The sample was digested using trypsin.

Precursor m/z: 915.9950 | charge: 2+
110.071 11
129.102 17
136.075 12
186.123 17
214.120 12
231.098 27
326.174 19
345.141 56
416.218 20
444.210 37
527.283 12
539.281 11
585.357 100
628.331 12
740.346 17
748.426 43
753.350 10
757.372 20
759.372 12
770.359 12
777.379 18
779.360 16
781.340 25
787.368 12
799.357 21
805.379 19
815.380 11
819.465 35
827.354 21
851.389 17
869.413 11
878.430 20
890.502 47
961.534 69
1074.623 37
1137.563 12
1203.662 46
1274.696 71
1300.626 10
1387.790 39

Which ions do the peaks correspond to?
y1-H2O (129.10); Y immonium (136.08); int NV-CO (186.12); int NV (214.12); b2 (231.10); int PEV (326.17); b3 (345.14); a4 (416.22); b4 (444.21); b5-H2O (539.28); y5 (585.36); b6 (628.33); b7-NH3 (740.35); y6 (748.43); b7 (757.37); y7 (819.47); y8 (890.50); y9 (961.53); y10 (1074.62); y11 (1203.66); y12 (1274.70); y13 (1387.79)

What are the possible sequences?
TENVLAEIAAAYPEVLK
Confidence: 0.99

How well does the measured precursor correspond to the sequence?
The mass error is -1.1 ppm, as the calculated m/z is 915.9960.

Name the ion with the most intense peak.
That's y5 at m/z 585.357, in other words the last 5 residues (PEVLK), charge 1+.

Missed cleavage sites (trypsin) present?
None.